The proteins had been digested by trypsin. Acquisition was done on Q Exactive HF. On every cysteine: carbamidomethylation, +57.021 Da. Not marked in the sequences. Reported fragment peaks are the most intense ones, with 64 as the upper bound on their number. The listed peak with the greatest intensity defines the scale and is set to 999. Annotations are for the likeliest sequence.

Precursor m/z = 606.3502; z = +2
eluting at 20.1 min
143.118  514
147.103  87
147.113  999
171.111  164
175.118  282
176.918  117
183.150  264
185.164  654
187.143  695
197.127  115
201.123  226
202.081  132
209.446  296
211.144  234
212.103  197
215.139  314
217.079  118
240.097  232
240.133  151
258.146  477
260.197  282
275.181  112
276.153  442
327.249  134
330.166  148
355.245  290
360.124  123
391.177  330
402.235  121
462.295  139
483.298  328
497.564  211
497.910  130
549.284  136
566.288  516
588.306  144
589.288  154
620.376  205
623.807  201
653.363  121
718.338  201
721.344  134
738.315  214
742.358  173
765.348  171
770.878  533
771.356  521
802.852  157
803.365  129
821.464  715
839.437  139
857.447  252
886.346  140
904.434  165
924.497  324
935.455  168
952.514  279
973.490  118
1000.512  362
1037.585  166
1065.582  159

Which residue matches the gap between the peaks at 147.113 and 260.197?
Delta = 113.084; match: leucine or isoleucine (L/I) (residue mass 113.084).

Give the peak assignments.
y1 at 147.113, y2 at 260.197, y8 at 857.447, b3 at 355.245, b5++ at 275.181, b6 at 620.376, b8 at 821.464, b9 at 952.514, b10 at 1065.582, y8-H2O at 839.437, y10-H2O at 1037.585, b8-H2O++ at 402.235, a3 at 327.249

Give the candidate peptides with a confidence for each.
RVVPPASNMLK
Estimated probability: 0.98
Also possible: none

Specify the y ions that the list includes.
y1, y2 and y8.

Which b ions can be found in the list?
b3, b5, b6, b8, b9 and b10.